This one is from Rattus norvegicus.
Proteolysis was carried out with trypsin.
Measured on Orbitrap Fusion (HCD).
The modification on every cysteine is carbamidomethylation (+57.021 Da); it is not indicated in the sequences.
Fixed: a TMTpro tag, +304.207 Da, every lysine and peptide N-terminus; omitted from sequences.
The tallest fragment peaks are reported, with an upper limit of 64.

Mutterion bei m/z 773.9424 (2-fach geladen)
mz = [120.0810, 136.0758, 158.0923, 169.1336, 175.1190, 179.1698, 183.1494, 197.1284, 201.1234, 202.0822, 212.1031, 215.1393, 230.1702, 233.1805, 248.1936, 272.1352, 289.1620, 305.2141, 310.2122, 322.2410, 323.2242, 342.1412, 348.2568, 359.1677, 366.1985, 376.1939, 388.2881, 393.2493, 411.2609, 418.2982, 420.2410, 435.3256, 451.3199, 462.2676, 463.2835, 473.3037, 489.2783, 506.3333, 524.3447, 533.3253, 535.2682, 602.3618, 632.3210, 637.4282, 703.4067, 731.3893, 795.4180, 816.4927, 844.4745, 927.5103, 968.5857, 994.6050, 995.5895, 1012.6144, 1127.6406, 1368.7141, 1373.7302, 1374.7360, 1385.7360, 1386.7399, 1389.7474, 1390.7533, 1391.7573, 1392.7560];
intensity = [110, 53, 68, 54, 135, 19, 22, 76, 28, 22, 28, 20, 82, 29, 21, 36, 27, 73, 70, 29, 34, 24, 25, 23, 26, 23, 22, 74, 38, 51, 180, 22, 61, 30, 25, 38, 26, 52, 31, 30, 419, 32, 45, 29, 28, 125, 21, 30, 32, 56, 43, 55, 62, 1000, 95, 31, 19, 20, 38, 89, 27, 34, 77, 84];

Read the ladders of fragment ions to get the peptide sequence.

With a charge of 2+, the precursor at m/z 773.9424 amounts to 1545.870 Da as a neutral molecule.

The y ions, taken from the C-terminus, build up from water plus a proton (19.018):
y1 175.1190: +156.1012 = R
y2 289.1620: +114.0430 = N
y3 376.1939: +87.0319 = S
y4 489.2783: +113.0844 = L/I
y5 602.3618: +113.0835 = L/I
y6 703.4067: +101.0449 = T
y7 816.4927: +113.0860 = L/I
y9 1012.6144: +196.1217 = a gap, perhaps P + V
y10 1127.6406: +115.0262 = D
Subtract the last y ion from the whole peptide (MH+): 419.24 = D with the terminal +304.21

For the b series, read from the N-terminus and start from a proton (1.007):
b1 420.2410: +419.2337 = D with the terminal +304.21
b2 535.2682: +115.0272 = D
b3 632.3210: +97.0528 = P
b4 731.3893: +99.0683 = V
b5 844.4745: +113.0852 = L/I

The matched peptide is DDPVLTLLSNR, calculated mass 1545.869 Da. The mass differences alone cannot distinguish L from I.

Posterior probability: 99%
Annotated peaks: y1+ = 175.1190, y2+ = 289.1620, y3+ = 376.1939, y4+ = 489.2783, y5+ = 602.3618, y6+ = 703.4067, y7+ = 816.4927, y9+ = 1012.6144, y10+ = 1127.6406, b1+ = 420.2410, b2+ = 535.2682, b3+ = 632.3210, b4+ = 731.3893, b5+ = 844.4745, y1-NH3+ = 158.0923, y2-NH3+ = 272.1352, y3-NH3+ = 359.1677, y9-H2O+ = 994.6050, y9-NH3+ = 995.5895, b6-H2O+ = 927.5103, PV-CO internal = 169.1336, PV internal = 197.1284, LS internal = 201.1234, SN internal = 202.0822, LT internal = 215.1393, PVL internal = 310.2122, PVLT internal = 411.2609, PVLTL internal = 524.3447, PVLTLL internal = 637.4282, cleaved tag = 305.2141